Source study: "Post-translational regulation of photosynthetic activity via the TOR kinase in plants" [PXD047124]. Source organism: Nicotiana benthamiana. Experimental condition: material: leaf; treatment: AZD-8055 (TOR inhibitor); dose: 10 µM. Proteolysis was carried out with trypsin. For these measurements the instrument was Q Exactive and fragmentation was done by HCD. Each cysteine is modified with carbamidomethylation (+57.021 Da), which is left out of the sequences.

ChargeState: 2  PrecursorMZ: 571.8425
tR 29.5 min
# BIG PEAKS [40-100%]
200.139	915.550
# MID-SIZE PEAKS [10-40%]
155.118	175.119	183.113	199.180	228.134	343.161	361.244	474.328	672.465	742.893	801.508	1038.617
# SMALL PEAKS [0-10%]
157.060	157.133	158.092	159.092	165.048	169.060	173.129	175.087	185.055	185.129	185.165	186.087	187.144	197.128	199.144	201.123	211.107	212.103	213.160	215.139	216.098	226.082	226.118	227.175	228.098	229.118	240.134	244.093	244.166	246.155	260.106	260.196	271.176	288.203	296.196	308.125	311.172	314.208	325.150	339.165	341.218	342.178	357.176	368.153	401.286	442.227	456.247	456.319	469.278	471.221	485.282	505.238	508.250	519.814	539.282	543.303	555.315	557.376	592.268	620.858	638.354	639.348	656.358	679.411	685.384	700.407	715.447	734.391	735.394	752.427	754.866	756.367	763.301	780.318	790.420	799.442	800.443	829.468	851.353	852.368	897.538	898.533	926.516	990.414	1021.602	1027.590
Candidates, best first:
- NINEVVLTLK - almost certain
Mods: none | Formula: C51H91N13O16 | Theoretical neutral mass: 1141.6707 Da | Precursor error: -0.2 ppm | Backbone bonds with an ion: 6 of 9 | Stretches of unproven order: N1-I2, L9-K10
Fragment annotation:
260.196: y2 +LK
361.244: y3 +T
474.328: y4 +L
672.465: y6 +VV
801.508: y7 +E
915.550: y8 +N
228.134: b2 +NI
342.178: b3 +N
471.221: b4 +E
456.319: y4-H2O
897.538: y8-H2O
211.107: b2-NH3
325.150: b3-NH3
200.139: a2
185.165: int. VL-CO
187.144: int. LT-CO
197.128: int. LT-H2O
199.144: int. VV
201.123: int. EV-CO
213.160: int. VL
215.139: int. LT
216.098: int. NE-CO
226.082: int. NE-H2O
229.118: int. EV
244.093: int. NE
296.196: int. VLT-H2O
314.208: int. VLT
339.165: int. INE-H2O
343.161: int. NEV
357.176: int. INE
442.227: int. NEVV
456.247: int. INEV